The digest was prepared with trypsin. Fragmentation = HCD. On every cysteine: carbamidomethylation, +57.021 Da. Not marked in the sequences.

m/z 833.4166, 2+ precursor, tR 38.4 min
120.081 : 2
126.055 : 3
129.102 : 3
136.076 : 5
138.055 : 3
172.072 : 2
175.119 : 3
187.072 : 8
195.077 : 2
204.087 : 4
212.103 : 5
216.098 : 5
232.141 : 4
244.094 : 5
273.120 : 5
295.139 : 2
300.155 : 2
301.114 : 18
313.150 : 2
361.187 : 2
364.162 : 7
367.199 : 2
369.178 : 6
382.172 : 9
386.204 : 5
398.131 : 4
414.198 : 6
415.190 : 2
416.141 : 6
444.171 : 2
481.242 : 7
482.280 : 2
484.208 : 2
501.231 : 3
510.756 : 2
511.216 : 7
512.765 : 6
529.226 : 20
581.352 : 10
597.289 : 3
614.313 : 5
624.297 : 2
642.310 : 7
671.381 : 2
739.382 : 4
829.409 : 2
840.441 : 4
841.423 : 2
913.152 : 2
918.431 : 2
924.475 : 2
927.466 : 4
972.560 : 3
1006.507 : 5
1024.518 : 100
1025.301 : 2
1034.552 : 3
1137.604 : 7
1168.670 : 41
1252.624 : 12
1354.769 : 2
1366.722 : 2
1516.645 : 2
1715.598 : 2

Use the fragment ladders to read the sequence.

Precursor at m/z 833.4166 and 2+, hence neutral mass 1664.819 Da.

y series, read from the C-terminus, beginning at water plus a proton (19.018):
y1 175.119: +156.101 = R
y2 232.141: +57.022 = G
y4 482.280: +250.139 = a gap (could be H + L/I, in either order)
y5 581.352: +99.072 = V
y(n) 840.441: +259.089 = a gap (could be C(+57.02) + V, or M + Q, in either order)
y(n) 927.466: +87.025 = S
y(n) 1024.518: +97.052 = P
y(n) 1137.604: +113.086 = L/I
y(n) 1252.624: +115.020 = D
Difference between MH+ and the last y ion: 413.20 = residues left unassigned

The b series is read from the N-terminus and starts from a proton (1.007):
b(n) 172.072: +171.065 = a gap (could be G + N, in either order)
b(n) 301.114: +129.042 = E
b(n) 414.198: +113.084 = L/I
b(n) 529.226: +115.028 = D
b(n) 642.310: +113.084 = L/I

Result: {171.065}ELDLPS{259.089}V{250.139}GR, incomplete where a mass is shown. Mass does not tell L from I, so L stands for either.

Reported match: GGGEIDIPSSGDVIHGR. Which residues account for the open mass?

GGG weighs 171.064, for the gap of 171.065.
SGD weighs 259.080, for the gap of 259.089.
IH weighs 250.143, for the gap of 250.139.
The peptide's calculated mass is 1664.812 Da.

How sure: 99%
Annotation: [(175.12, "y1 +R"), (232.14, "y2 +G"), (482.28, "y4 +IH"), (581.35, "y5 +V"), (840.44, "y8 +SGD"), (927.47, "y9 +S"), (1024.52, "y10 +P"), (512.77, "y10²⁺"), (1137.60, "y11 +I"), (1252.62, "y12 +D"), (172.07, "b3 +GGG"), (301.11, "b4 +E"), (414.20, "b5 +I"), (529.23, "b6 +D"), (642.31, "b7 +I"), (1006.51, "y10-H2O"), (511.22, "b6-H2O"), (624.30, "b7-H2O"), (273.12, "a4"), (386.20, "a5"), (501.23, "a6"), (614.31, "a7"), (187.07, "int. GE"), (244.09, "int. GGE"), (300.16, "int. GEI"), (444.17, "int. PSSGD")]